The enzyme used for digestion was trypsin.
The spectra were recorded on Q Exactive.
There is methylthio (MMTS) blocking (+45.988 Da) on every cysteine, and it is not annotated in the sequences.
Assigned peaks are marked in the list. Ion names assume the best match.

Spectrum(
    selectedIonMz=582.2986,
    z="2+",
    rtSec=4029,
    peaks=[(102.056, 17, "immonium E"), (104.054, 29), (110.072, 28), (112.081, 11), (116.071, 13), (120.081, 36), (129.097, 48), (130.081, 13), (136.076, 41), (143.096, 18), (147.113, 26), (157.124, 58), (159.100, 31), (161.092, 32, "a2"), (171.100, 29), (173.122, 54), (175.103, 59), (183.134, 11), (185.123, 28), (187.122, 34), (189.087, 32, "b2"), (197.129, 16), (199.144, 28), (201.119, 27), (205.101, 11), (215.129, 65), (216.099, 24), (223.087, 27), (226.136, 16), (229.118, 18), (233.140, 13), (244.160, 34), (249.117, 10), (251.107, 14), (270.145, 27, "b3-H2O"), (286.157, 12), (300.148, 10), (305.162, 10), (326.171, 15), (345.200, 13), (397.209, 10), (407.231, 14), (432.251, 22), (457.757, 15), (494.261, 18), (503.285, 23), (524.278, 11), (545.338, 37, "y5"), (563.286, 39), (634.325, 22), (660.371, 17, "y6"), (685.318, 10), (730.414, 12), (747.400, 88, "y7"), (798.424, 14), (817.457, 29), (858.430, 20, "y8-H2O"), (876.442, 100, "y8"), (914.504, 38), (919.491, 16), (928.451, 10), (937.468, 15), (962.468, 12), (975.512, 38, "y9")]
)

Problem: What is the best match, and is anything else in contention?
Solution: TSVESDISGLR
Est. probability: 0.99